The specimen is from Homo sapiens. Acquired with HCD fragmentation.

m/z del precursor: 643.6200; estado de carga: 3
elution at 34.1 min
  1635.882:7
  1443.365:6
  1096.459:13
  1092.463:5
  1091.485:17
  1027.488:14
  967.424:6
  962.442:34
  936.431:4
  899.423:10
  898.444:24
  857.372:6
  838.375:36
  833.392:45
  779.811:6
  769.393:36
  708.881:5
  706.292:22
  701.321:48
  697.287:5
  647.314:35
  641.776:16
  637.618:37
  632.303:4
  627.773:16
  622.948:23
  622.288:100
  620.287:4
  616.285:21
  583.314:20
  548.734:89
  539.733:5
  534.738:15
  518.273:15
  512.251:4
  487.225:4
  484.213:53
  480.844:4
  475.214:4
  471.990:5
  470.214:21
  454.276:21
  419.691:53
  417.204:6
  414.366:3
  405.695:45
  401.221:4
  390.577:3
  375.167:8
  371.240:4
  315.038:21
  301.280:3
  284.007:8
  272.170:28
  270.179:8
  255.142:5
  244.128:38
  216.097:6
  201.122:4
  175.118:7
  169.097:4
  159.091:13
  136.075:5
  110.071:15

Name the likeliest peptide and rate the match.
SQDRVDHEEWEM(+15.99)VPR - 0.99

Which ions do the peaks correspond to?
110.07 = immonium H | 159.09 = immonium W | 175.12 = y(1) | 216.10 = b(2) | 255.14 = y(2)-NH3 | 272.17 = y(2) | 371.24 = y(3) | 417.20 = y(6)++ | 419.69 = b(7)++ | 454.28 = y(4)-CH4SO | 475.21 = b(8)-H2O++ | 484.21 = b(8)++ | 487.23 = b(4) | 518.27 = y(4) | 539.73 = b(9)-H2O++ | 548.73 = b(9)++ | 583.31 = y(5)-CH4SO | 622.29 = parent-CH4SO+++ | 637.62 = parent-H2O+++ | 641.78 = b(10)++ | 647.31 = y(5) | 697.29 = b(11)-H2O++ | 701.32 = b(6) | 706.29 = b(11)++ | 769.39 = y(6)-CH4SO | 779.81 = b(12)++ | 833.39 = y(6) | 838.38 = b(7) | 857.37 = y(13)++ | 898.44 = y(7)-CH4SO | 962.44 = y(7) | 967.42 = b(8) | 1091.49 = y(8) | 1096.46 = b(9)

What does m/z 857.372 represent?
At m/z 857.372: y(13)++, corresponding to the last 13 residues (DRVDHEEWEMVPR), charge 2+.